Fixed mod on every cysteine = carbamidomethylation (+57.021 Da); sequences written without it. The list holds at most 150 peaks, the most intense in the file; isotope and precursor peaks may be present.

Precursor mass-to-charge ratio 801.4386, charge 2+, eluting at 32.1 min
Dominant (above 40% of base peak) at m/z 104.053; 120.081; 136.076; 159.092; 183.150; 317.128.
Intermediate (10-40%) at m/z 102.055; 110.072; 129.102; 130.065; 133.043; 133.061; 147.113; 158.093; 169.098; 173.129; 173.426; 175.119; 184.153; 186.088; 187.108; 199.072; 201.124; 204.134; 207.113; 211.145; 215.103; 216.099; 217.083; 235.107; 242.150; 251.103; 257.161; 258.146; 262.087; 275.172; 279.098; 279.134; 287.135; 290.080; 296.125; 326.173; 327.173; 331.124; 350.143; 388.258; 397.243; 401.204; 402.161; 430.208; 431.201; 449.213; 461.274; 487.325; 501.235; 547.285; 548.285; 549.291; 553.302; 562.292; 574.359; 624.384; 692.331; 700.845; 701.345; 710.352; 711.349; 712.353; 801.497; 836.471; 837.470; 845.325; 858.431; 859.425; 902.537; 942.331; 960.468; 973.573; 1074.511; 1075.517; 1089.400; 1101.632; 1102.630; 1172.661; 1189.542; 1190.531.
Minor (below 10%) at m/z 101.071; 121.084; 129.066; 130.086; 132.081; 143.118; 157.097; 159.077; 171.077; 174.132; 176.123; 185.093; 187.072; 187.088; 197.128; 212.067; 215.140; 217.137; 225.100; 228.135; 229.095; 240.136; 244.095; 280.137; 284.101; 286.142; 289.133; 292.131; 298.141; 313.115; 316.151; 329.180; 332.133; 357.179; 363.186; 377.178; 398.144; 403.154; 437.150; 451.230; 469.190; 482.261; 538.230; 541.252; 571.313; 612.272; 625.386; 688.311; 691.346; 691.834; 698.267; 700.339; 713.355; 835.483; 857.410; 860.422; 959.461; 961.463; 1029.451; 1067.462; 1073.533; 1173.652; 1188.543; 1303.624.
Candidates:
* NAMLAGAATGAVLSAVGK, 0.95
Molecular formula: C68H120N20O22S
Theoretical neutral mass: 1600.8607 Da
Mass error: +1.2 ppm
Protein: Outer envelope pore protein 16-1, chloroplastic (OEP161, Q9ZV24)
Residues: 102-119
Annotation: 317.128 = b3+, 104.053 = imm M, 186.088 = b2+, 1101.632 = y13+, 187.108 = y2-NH3+, 129.102 = y1-H2O+, 973.573 = y11+, 147.113 = y1+, 574.359 = y6+, 902.537 = y10+, 858.431 = b10+, 461.274 = y5+, 158.093 = a2+, 204.134 = y2+, 1172.661 = y14+, 430.208 = b4+, 1102.630 = y13+ iso1, 700.339 = b8+, 289.133 = a3+, 130.086 = y1-NH3+, 612.272 = b7-NH3+, 541.252 = b6-NH3+

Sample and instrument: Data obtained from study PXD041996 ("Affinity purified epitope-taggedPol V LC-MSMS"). The biological material was derived from Arabidopsis thaliana. Anti-FLAG affinity purification of Pol V from T87 cells, anion exchange, filter-aided urea/IAA processing, trypsin digestion; C18 nanoLC 60 min gradient, Q Exactive data-dependent top 10 HCD. The sample: strain: T87 cell line; material: cultured cells; genotype: stably expressing 3xFLAG-10xHis-NRPE1 and GFP; extract: anti-FLAG affinity purified Pol V complex; medium: JPL3 medium. The proteins had been digested by trypsin. Tandem mass spectra were obtained on Q Exactive by means of HCD fragmentation.